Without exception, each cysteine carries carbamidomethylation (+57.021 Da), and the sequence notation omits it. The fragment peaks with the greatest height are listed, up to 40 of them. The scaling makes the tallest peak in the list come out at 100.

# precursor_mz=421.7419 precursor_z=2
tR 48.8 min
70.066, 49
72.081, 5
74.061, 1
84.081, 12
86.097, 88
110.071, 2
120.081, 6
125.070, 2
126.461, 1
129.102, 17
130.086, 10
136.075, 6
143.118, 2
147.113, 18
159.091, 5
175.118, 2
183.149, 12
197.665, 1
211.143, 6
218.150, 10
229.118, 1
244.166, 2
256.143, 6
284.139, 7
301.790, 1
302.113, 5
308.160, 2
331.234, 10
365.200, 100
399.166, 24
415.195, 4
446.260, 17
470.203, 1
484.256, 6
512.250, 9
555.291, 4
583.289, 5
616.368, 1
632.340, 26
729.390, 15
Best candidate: LPWDIAK (0.99)
Modifications: none
Mass error: -0.6 ppm
Share of listed intensity explained: 92%
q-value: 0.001
Protein match: Fumarylacetoacetase-like C-terminal domain-containing protein (SMACR_02997, A0A8S8ZZJ4)
Species: Sordaria macrospora
Specificity: one end was not made by the enzyme
Interpreted peaks:
  365.200 y6++
  86.097 imm. L/I
  70.066 imm. P
  632.340 y5
  399.166 internal-PWD
  147.113 y1
  129.102 y1-H2O
  446.260 y4
  729.390 y6
  183.149 a2
  84.081 imm. K-NH3
  331.234 y3
  218.150 y2
  130.086 y1-NH3
  512.250 b4
  284.139 internal-PW
  211.143 b2
  484.256 a4
  256.143 internal-PW-CO
  583.289 internal-PWDIA
  302.113 internal-WD
  159.091 imm. W
  415.195 internal-WDI
  308.160 y5-NH3++
  229.118 internal-DI

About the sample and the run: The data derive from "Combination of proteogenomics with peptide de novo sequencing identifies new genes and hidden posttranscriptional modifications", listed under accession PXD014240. Sample from Sordaria macrospora. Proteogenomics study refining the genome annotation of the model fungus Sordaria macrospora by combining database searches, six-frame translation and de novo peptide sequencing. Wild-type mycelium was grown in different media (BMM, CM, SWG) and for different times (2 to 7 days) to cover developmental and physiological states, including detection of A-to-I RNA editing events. The sample: strain: R19027 (wild type); genotype: wild type; genome: PRJNA391581; material: mycelium; time: 7 days; medium: BMM liquid medium; method: trypsin digestion, pH 8. Enzymatic digestion was performed using trypsin.